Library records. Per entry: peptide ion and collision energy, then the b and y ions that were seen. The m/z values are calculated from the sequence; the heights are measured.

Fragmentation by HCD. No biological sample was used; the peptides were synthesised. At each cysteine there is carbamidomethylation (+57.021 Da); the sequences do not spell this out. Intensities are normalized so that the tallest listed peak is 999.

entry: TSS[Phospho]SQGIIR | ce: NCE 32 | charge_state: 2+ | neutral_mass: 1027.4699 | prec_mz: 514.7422
peak	mass/charge	INTENSITY	Ion
1	175.119	230	y1
2	189.087	230	b2
3	288.203	240	y2
4	293.687	30	y5^2
5	356.085	20	b3
6	401.287	80	y3
7	458.309	999	y4
8	586.367	270	y5
9	673.399	430	y6
10	840.398	180	y7
11	927.430	10	y8

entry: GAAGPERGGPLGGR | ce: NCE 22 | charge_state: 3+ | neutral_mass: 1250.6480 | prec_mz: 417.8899
peak	mass/charge	INTENSITY	Ion
1	129.066	180	b2
2	200.103	70	b3
3	250.153	30	y5^2
4	257.124	50	b4
5	289.162	40	y3
6	385.225	20	y8^2
7	402.246	20	y4
8	449.746	20	y9^2
9	498.273	529	y10^2
10	526.783	889	y11^2
11	562.302	999	y12^2

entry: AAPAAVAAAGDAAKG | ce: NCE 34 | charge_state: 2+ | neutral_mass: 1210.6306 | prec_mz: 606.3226
peak	mass/charge	INTENSITY	Ion
1	143.081	80	b2
2	204.134	200	y2
3	240.134	999	b3
4	275.171	100	y3
5	311.171	260	b4
6	346.208	150	y4
7	382.208	220	b5
8	461.235	40	y5
9	481.277	190	b6
10	518.257	170	y6
11	535.285	310	y13^2
12	552.314	90	b7
13	589.294	190	y7
14	623.351	30	b8
15	660.331	300	y8
16	731.368	579	y9
17	830.437	270	y10
18	866.437	30	b11
19	901.474	300	y11
20	972.511	160	y12
21	1069.564	60	y13

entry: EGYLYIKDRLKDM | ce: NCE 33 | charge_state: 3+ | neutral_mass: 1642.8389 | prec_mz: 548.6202
peak	mass/charge	INTENSITY	Ion
1	150.058	150	y1
2	187.071	70	b2
3	265.085	110	y2
4	331.686	40	y5^2
5	350.135	80	b3
6	389.200	30	y6^2
7	393.180	40	y3
8	453.247	320	y7^2
9	506.264	20	y4
10	509.789	529	y8^2
11	591.321	999	y9^2
12	647.863	440	y10^2
13	662.365	50	y5
14	690.388	30	b11^2
15	729.395	100	y11^2
16	747.901	320	b12^2
17	757.905	120	y12^2
18	777.392	120	y6
19	905.487	210	y7
20	1018.571	70	y8
21	1181.635	30	y9

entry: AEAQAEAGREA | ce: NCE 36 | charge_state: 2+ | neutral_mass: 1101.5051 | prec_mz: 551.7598
peak	mass/charge	INTENSITY	Ion
1	201.087	779	b2
2	272.124	220	b3
3	432.220	240	y4
4	503.257	529	y5
5	632.300	569	y6
6	703.337	999	y7
7	831.396	250	y8
8	902.433	420	y9

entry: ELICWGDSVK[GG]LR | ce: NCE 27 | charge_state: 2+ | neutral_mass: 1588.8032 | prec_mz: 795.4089
peak	mass/charge	INTENSITY	Ion
1	175.119	140	y1
2	243.134	420	b2
3	288.203	120	y2
4	356.218	120	b3
5	516.249	140	b4
6	530.341	180	y3
7	537.788	80	y8^2
8	617.803	350	y9^2
9	674.346	250	y10^2
10	716.441	160	y5
11	831.468	180	y6
12	888.490	999	y7
13	1074.569	849	y8
14	1234.600	779	y9

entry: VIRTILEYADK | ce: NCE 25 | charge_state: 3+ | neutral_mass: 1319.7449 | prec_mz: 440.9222
peak	mass/charge	INTENSITY	Ion
1	147.113	100	y1
2	213.160	60	b2
3	235.658	50	b4^2
4	248.624	90	y4^2
5	262.140	240	y2
6	292.200	90	b5^2
7	313.145	10	y5^2
8	333.177	290	y3
9	348.742	40	b6^2
10	369.261	40	b3
11	369.687	100	y6^2
12	413.263	40	b7^2
13	470.309	180	b4
14	496.240	749	y4
15	554.803	539	y9^2
16	583.393	999	b5
17	611.346	699	y10^2
18	625.283	809	y5
19	696.477	330	b6
20	738.367	320	y6
21	825.519	170	b7

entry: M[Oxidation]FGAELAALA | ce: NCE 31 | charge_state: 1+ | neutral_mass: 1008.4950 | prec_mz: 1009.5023
peak	mass/charge	INTENSITY	Ion
1	295.111	809	b2
2	352.133	859	b3
3	423.170	779	b4
4	552.212	999	b5
5	665.296	470	b6
6	736.333	709	b7
7	807.371	559	b8

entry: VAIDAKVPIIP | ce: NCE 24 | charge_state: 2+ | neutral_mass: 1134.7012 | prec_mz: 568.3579
peak	mass/charge	INTENSITY	Ion
1	116.071	899	y1
2	171.113	100	b2
3	229.155	150	y2
4	284.197	40	b3
5	397.742	70	b8^2
6	454.284	110	b9^2
7	510.826	110	b10^2
8	598.356	30	b6
9	697.424	180	b7
10	852.519	80	y8
11	907.561	669	b9
12	965.603	40	y9
13	1020.645	999	b10

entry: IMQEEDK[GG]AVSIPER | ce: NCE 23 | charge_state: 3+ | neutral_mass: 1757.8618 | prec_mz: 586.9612
peak	mass/charge	INTENSITY	Ion
1	175.119	30	y1
2	201.111	40	y3^2
3	245.132	190	b2
4	257.653	20	y4^2
5	350.703	60	y6^2
6	373.190	80	b3
7	401.214	779	y3
8	494.724	30	b7^2
9	502.233	40	b4
10	507.291	40	y8^2
11	514.298	170	y4
12	530.242	120	b8^2
13	564.804	30	y9^2
14	579.777	120	b9^2
15	601.330	999	y5
16	623.293	70	b10^2
17	629.325	40	y10^2
18	631.276	60	b5
19	679.835	20	b11^2
20	693.847	110	y11^2
21	700.399	320	y6
22	746.303	70	b6
23	757.876	420	y12^2
24	771.436	120	y7
25	823.396	220	y13^2
26	988.440	30	b7
27	1059.478	140	b8
28	1158.546	20	b9
29	1245.578	40	b10

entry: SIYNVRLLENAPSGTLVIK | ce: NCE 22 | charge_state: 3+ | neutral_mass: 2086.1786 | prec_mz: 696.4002
peak	mass/charge	INTENSITY	Ion
1	147.113	30	y1
2	201.123	220	b2
3	260.197	30	y2
4	359.265	10	y3
5	364.187	20	b3
6	407.755	619	y8^2
7	423.745	10	b7^2
8	443.274	50	y9^2
9	478.230	20	b4
10	480.287	30	b8^2
11	500.295	10	y10^2
12	544.809	60	b9^2
13	564.817	10	y11^2
14	577.298	30	b5
15	601.830	250	b10^2
16	630.419	40	y6
17	637.349	430	b11^2
18	717.451	90	y7
19	733.399	30	b6
20	755.951	80	y14^2
21	805.485	50	y15^2
22	814.503	999	y8
23	846.483	40	b7
24	862.507	160	y16^2
25	885.540	50	y9
26	944.039	659	y17^2
27	959.567	60	b8
28	999.583	70	y10
29	1000.581	40	y18^2
30	1088.610	70	b9
31	1128.626	40	y11
32	1202.653	30	b10
33	1273.690	180	b11

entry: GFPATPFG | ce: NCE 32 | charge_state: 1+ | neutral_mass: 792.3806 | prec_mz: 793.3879
peak	mass/charge	INTENSITY	Ion
1	205.097	100	b2
2	223.108	160	y2
3	302.150	140	b3
4	320.160	999	y3
5	373.187	70	b4
6	421.208	240	y4
7	474.235	160	b5
8	571.287	160	b6
9	589.298	190	y6

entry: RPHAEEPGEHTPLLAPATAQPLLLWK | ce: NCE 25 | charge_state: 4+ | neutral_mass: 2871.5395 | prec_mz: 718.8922
peak	mass/charge	INTENSITY	Ion
1	147.113	38	y1
2	254.161	38	b2
3	333.192	19	y2
4	385.252	94	y6^2
5	446.276	38	y3
6	545.946	38	b15^3
7	578.297	19	b16^3
8	619.369	302	y11^2
9	621.286	75	b11^2
10	635.659	19	b18^3
11	720.342	38	b6
12	726.355	94	b13^2
13	769.497	509	y6
14	782.897	264	b14^2
15	818.416	999	b15^2
16	897.556	113	y7
17	902.460	151	b17^2
18	952.984	57	b18^2
19	968.593	57	y8
20	988.503	57	b19^2
21	1052.532	57	b20^2
22	1069.641	57	y9
23	1140.678	19	y10
24	1237.730	38	y11

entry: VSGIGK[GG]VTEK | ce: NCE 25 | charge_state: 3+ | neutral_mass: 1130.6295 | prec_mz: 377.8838
peak	mass/charge	INTENSITY	Ion
1	147.113	120	y1
2	187.108	240	b2
3	276.155	100	y2
4	359.708	90	y5^2
5	377.203	320	y3
6	388.219	120	y6^2
7	444.761	260	y7^2
8	473.272	140	y8^2
9	476.271	250	y4
10	516.788	300	y9^2
11	656.373	70	b6
12	718.409	280	y5
13	775.431	999	y6
14	888.515	40	y7